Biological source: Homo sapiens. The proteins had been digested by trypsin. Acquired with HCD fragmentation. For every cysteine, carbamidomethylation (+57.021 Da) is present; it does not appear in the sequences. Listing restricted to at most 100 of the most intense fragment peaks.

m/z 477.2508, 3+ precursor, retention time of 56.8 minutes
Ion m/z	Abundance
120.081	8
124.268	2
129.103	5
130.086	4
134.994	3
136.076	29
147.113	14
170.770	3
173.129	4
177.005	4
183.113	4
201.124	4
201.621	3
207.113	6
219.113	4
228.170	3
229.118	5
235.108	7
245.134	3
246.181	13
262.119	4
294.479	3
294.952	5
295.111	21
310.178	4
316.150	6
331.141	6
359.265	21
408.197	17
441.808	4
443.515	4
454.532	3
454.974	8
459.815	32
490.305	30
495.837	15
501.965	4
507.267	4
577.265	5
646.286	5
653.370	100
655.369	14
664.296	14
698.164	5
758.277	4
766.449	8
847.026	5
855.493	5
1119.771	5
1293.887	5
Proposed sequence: IDSFNSLYMLVK
Assignment confidence: high
Other candidates: nothing close
PTMs: none | Chemical formula: C66H104N14O19S | Theoretical neutral mass: 1428.7323 Da | Precursor error: -1.2 ppm | Protein match: Exocyst complex component 1 (EXOC1, Q9NV70) | Residues: 604-615 | Organism: Homo sapiens | Observed mass: 1428.731 Da
Marked peaks:
ion	m/z
y1	147.11
y2	246.18
y3	359.27
y4	490.31
y5	653.37
y6	766.45
b2	229.12
b3	316.15
b5	577.27
b6	664.30
y1-H2O	129.10
y1-NH3	130.09
y2-H2O	228.17
b6-H2O	646.29
a2	201.12
internal SF-CO	207.11
internal SF	235.11
internal ML	245.13
internal FN	262.12
internal YM	295.11
internal LYM	408.20
internal YMLV	507.27
imm(F)	120.08
imm(Y)	136.08